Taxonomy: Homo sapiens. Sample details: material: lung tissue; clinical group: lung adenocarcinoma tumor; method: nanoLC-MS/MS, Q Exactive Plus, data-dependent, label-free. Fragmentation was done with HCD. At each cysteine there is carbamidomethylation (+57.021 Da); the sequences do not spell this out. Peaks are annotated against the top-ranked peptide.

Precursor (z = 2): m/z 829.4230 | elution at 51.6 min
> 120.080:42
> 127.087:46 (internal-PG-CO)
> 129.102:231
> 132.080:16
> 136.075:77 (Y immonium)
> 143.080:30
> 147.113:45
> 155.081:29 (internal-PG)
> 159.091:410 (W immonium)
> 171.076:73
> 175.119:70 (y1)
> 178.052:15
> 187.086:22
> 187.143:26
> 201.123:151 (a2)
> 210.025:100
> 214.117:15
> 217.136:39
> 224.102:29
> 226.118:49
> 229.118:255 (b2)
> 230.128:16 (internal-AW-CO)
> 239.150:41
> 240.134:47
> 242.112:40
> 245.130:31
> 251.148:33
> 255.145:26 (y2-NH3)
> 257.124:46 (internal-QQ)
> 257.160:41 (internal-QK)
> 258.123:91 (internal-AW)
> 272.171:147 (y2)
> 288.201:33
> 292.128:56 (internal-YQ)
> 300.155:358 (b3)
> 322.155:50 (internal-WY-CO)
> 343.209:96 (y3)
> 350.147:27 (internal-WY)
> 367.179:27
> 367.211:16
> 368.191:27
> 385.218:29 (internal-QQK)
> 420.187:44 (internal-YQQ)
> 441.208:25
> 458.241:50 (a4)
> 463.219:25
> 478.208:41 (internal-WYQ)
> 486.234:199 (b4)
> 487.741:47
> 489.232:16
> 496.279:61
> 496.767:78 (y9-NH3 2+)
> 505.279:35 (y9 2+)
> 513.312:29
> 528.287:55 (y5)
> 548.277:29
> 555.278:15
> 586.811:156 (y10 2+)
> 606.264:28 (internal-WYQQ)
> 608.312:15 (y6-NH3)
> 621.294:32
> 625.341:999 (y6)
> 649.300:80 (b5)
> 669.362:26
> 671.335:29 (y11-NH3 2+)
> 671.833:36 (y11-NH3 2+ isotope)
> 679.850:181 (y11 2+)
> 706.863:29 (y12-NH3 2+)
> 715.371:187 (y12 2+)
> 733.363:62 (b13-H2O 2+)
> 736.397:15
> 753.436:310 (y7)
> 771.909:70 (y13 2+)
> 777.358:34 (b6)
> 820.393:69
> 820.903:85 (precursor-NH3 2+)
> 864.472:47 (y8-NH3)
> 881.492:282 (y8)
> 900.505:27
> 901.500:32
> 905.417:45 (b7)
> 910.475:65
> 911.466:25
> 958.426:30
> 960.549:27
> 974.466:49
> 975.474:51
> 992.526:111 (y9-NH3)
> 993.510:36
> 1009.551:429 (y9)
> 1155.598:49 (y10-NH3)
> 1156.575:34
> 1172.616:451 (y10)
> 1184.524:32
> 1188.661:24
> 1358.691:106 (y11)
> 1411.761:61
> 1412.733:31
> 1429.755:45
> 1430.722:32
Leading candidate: N[Deamidated]LAWYQQKPGQAPR - 0.99
Calculated mass: 1656.8372 Da; Error: -3.5 ppm; Matched intensity: 76%; Measured neutral mass: 1656.831 Da; Residues whose order the peaks leave open: G10-Q11